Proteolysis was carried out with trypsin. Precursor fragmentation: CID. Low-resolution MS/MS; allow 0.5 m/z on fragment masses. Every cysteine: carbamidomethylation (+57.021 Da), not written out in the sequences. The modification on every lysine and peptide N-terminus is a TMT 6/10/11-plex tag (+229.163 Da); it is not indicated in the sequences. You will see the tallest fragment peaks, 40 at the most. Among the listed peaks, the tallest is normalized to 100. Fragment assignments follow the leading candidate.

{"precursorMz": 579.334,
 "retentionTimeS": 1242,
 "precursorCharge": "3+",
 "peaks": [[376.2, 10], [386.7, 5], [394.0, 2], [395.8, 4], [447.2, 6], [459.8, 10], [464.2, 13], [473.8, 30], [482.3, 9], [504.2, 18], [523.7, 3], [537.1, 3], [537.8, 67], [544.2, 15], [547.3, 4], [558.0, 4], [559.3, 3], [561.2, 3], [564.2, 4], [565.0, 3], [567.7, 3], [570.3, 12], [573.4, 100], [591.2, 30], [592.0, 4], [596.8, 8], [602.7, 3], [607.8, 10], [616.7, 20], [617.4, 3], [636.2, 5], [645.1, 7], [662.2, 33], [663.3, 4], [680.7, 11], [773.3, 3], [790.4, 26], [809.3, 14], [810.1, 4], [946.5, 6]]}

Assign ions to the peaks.
376.2 = y1, 447.2 = y2, 504.2 = y3, 591.2 = y4, 662.2 = y5, 790.4 = y6, 395.8 = y6^2+, 464.2 = y7^2+, 596.8 = y10^2+, 544.2 = b4, 809.3 = b7, 946.5 = b8, 473.8 = b8^2+, 537.8 = b9^2+, 616.7 = b11^2+, 680.7 = b13^2+, 607.8 = b11-H2O^2+, 592.0 = y4 M+1, 663.3 = y5 M+1, 810.1 = b7 M+1

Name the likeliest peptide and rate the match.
{"GVSAPPAHQASGAK": 0.99}